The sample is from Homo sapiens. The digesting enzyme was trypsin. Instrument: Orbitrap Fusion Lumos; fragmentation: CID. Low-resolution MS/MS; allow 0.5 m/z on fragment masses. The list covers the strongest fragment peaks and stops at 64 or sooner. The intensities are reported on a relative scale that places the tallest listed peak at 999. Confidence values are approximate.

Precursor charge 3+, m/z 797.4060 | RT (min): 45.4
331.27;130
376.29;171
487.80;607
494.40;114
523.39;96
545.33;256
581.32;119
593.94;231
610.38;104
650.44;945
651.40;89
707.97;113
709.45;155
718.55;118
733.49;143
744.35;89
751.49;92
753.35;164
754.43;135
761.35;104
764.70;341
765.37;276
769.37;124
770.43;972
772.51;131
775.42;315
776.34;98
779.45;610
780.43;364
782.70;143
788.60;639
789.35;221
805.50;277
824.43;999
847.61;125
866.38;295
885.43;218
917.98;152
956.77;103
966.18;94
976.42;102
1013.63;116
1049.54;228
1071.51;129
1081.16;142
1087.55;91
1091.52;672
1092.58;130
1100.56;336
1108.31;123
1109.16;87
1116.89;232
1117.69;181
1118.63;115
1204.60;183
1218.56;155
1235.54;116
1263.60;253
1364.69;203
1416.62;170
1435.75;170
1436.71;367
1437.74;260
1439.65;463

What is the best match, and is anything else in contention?
[TMT6plex]-TEEEEEDLPDAQTAAK[TMT6plex]R
Est. probability: 0.99

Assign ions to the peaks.
331.27 -> b1, 487.80 -> y7(2+), 545.33 -> y8(2+), 593.94 -> y9(2+) or b8-18(2+), 650.44 -> y10(2+), 707.97 -> y11(2+), 744.35 -> b11(2+), 772.51 -> y12(2+), 775.42 -> y5, 776.34 -> y5 M+1, 885.43 -> b14-18(2+) or y6-18, 966.18 -> y15(2+), 976.42 -> b6, 1091.52 -> b7, 1092.58 -> b7 M+1, 1204.60 -> b8, 1416.62 -> b10

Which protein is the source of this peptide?
Regulator of G-protein signaling 10 (RGS10, O43665), residues 158 to 174.

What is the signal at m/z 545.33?
At m/z 545.33: y8(2+), corresponding to the last 8 residues (DAQTAAKR), charge 2+.

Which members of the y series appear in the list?
y5, y7, y8, y10, y11, y12 and y15.

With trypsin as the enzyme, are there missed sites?
The enzyme failed to cut after K16, giving a count of 1.